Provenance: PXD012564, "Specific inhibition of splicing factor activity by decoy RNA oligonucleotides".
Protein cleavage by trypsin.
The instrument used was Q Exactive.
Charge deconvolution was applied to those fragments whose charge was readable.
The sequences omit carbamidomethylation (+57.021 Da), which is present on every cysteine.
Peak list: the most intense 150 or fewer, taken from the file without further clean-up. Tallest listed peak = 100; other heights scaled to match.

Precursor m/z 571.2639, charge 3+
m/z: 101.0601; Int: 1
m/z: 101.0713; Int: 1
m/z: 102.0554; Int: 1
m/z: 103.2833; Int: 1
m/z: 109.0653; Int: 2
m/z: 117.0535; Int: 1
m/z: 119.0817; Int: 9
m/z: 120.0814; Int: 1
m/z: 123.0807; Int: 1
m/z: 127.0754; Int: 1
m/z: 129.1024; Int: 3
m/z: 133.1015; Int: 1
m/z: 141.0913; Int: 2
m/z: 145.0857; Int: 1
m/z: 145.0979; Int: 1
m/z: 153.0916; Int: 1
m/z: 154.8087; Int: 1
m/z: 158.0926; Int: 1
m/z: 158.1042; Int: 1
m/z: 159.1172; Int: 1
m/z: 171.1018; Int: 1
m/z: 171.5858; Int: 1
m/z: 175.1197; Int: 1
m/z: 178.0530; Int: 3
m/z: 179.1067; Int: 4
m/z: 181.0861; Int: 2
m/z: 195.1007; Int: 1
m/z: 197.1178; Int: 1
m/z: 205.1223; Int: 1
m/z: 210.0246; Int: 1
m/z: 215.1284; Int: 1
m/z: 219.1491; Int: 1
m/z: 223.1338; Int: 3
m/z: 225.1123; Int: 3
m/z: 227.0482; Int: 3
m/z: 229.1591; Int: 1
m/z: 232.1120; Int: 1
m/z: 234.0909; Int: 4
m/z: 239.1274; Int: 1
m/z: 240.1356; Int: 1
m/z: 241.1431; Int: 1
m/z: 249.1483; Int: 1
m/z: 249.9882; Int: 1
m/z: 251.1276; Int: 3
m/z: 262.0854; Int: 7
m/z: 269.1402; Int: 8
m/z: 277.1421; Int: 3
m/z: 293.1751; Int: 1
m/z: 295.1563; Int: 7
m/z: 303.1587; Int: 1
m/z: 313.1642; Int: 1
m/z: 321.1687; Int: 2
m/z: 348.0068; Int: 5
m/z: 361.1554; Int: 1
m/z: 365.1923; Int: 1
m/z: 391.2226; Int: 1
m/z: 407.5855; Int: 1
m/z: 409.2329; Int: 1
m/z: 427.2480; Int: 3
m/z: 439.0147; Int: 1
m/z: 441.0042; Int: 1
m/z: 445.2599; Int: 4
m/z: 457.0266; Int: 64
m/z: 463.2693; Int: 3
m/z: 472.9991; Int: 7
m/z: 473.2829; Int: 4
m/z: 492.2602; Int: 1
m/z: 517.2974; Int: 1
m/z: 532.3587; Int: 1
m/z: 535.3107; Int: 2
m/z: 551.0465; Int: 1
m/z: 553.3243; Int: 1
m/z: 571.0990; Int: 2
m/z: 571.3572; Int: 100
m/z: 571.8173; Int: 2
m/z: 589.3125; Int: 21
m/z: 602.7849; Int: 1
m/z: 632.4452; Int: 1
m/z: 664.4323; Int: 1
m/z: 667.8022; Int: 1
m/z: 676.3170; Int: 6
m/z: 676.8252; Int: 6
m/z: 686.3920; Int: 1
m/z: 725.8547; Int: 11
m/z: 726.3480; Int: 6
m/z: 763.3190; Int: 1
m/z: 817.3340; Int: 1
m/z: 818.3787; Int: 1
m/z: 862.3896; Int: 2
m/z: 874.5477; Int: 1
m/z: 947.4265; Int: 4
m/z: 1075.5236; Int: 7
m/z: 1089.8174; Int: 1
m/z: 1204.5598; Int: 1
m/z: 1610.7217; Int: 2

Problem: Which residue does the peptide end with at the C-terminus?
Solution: R = arginine.

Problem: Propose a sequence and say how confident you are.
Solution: TCVFEKENDPSVMR [firm]

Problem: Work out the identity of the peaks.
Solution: 589.31 = y5, 725.85 = y12++, 262.09 = b2, 1075.52 = y9, 295.16 = y5++, 676.32 = y11++, 947.43 = y8, 234.09 = a2, 1610.72 = y13, 492.26 = y4, 361.16 = b3, 602.78 = y10++, 818.38 = y7, 175.12 = y1, 102.06 = imm. E, 1204.56 = y10, 667.80 = y11-NH3++, 158.09 = y1-NH3, 120.08 = imm. F

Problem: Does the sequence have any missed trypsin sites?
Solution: Number missed: 1, directly after K6.

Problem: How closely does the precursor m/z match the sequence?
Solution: Theory gives m/z 571.2641; the error is then -0.4 ppm.

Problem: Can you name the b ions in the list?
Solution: b2 and b3.

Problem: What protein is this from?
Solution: Acetyl-CoA carboxylase 1 (ACACA, Q13085), residues 742 to 755.